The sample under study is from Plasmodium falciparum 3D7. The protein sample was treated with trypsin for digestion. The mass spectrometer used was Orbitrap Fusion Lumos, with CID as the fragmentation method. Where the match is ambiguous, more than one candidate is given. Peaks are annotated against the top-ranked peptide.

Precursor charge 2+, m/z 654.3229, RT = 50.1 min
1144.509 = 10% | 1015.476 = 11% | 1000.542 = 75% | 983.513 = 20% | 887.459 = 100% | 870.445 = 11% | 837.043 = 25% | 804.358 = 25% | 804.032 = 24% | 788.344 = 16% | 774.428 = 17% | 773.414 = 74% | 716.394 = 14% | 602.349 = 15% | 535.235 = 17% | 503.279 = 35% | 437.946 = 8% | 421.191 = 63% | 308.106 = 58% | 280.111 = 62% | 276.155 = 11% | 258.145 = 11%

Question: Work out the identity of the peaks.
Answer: 276.155 (y2), 503.279 (y4), 602.349 (y5), 716.394 (y6), 773.414 (y7), 887.459 (y8), 1000.542 (y9), 308.106 (b2), 421.191 (b3), 535.235 (b4), 258.145 (y2-H2O), 983.513 (y9-NH3), 788.344 (b7-NH3), 1015.476 (b9-NH3), 1144.509 (b10-NH3), 280.111 (a2)

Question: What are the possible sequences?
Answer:
  C(cam)FLNGNVNIEK - almost certain, 99%

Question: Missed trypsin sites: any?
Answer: None were missed.

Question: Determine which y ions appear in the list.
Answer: y2, y4, y5, y6, y7, y8 and y9.

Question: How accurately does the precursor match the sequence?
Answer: Expected m/z 654.3243; deviation -2.1 ppm.